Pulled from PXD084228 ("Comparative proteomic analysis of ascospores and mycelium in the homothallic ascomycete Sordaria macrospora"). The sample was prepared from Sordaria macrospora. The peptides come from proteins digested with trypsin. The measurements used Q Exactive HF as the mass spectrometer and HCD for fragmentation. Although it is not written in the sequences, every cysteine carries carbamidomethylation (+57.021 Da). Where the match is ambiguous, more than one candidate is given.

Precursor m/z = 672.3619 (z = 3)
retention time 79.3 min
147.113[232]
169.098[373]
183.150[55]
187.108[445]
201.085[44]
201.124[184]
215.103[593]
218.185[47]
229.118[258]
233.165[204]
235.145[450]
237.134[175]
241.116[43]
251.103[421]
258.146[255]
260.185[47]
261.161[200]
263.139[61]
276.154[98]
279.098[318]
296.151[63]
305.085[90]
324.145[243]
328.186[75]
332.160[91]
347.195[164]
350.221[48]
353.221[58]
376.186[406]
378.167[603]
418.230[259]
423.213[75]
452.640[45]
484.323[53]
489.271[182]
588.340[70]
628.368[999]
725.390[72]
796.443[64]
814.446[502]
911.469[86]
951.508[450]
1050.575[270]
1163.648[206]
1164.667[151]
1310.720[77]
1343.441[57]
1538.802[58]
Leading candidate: VDYVDLFLVHWPIAAEK
Probability correct: 99%
Not ruled out: none close
Mods: none
Chemical formula: C98H143N21O25
Bond coverage: 12 of 16
Protein: NADP-dependent oxidoreductase domain-containing protein (SMACR_05610, A0A8S8ZPD0)
Protein positions: 111-127
Order not fixed by the main ion series: V1-D2, V4-L6, P12-I13
Ions assigned: 147.113 y1, 187.108 a2, 201.124 int(DL-CO), 215.103 b2, 229.118 int(DL), 233.165 int(LF-CO), 235.145 int(YV-CO), 237.134 int(VH), 251.103 int(DY-CO), 258.146 y2-H2O, 261.161 int(LF), 263.139 int(YV), 276.154 y2, 279.098 int(DY), 296.151 int(HW-CO), 324.145 int(HW), 328.186 int(VDL), 347.195 y3, 350.221 int(LVH), 353.221 int(PIAA), 376.186 int(DLF), 378.167 b3, 418.230 y4, 423.213 int(VHW), 489.271 int(DLFL), 628.368 y6, 796.443 y7-H2O, 814.446 y7, 951.508 y8, 1050.575 y9, 1163.648 y10, 1310.720 y11